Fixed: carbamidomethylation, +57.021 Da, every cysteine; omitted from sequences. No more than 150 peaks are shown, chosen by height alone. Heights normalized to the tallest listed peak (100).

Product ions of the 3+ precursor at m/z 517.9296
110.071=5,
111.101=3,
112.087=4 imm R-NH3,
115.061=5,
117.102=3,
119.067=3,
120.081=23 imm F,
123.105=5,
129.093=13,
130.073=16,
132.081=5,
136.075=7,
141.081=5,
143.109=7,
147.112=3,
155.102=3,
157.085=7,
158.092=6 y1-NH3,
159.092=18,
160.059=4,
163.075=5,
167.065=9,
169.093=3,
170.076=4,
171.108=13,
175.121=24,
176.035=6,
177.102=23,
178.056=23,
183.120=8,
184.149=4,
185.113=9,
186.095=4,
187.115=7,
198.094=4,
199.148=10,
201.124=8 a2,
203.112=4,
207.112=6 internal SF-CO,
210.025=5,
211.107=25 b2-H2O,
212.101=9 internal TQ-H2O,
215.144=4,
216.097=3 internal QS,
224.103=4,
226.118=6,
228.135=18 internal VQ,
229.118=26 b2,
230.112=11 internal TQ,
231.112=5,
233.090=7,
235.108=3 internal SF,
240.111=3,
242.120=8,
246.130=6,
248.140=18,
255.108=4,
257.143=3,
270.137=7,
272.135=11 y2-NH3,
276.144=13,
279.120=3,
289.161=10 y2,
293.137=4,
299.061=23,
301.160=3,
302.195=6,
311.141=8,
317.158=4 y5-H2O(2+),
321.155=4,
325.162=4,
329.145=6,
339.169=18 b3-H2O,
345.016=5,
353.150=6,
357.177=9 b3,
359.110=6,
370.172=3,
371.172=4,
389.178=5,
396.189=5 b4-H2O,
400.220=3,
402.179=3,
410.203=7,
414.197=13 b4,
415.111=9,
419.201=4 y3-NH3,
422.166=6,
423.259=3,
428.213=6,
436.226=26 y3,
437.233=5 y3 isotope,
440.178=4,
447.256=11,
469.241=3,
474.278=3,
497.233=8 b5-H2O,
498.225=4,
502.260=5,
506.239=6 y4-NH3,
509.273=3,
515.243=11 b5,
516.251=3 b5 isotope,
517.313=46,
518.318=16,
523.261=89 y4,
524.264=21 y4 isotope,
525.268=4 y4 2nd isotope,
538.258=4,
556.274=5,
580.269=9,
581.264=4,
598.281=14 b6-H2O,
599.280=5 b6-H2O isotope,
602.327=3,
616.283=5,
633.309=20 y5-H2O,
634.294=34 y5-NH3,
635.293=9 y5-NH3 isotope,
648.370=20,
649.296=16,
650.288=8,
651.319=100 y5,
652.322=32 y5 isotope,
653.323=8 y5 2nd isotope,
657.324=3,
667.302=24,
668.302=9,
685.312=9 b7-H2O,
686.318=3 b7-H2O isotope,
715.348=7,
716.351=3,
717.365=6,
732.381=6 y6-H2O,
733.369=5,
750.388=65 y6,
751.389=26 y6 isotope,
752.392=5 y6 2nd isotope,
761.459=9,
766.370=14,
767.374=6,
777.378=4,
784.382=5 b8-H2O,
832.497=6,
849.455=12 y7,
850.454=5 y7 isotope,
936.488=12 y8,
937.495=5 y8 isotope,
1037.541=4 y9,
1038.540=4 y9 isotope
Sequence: (fo)-VTQGTTSVVQSFNR
ID confidence: medium
Close rivals: VT(fo)QGTTSVVQSFNR (very low)

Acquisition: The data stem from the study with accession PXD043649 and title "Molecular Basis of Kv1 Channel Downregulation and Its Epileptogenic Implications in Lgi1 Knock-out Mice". The specimen is from Mus musculus. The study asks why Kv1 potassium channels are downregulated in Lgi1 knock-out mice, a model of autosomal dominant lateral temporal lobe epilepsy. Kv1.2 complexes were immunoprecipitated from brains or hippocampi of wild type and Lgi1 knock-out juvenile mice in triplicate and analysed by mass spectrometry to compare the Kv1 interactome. Proteolysis was carried out with trypsin. Which instrument? Q Exactive.